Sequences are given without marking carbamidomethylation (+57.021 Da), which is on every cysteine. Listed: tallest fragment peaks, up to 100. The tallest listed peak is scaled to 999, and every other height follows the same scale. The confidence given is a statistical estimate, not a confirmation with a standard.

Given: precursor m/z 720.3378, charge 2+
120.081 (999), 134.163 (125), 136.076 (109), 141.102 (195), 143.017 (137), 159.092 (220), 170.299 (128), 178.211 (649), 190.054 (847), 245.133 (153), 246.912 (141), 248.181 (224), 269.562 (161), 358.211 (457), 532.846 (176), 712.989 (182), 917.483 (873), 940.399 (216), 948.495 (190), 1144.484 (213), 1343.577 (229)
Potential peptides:
1) [Acetyl]-M[Oxidation]FWGLIM[Oxidation]EPNK (confidence 0.90)
Modifications: acetylation on the N-terminus, oxidation on M1 and oxidation on M7 | Precursor mass error: -1.0 ppm | Share of listed intensity explained: 51% | Bond coverage: 3 of 10 | Residues whose order the peaks leave open: F2-W3, G4-E8, P9-K11
What each peak is: Imm-F = 120.08 | Imm-W = 159.09 | b1+ = 190.05 | y3+ = 358.21 | y8+ = 917.48

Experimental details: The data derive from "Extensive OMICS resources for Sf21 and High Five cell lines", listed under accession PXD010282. Species listed for the study: Spodoptera frugiperda and Trichoplusia ni. Digestion of the proteins employed trypsin. Fragment m/z values are singly charged equivalents where a charge could be assigned, and as recorded otherwise.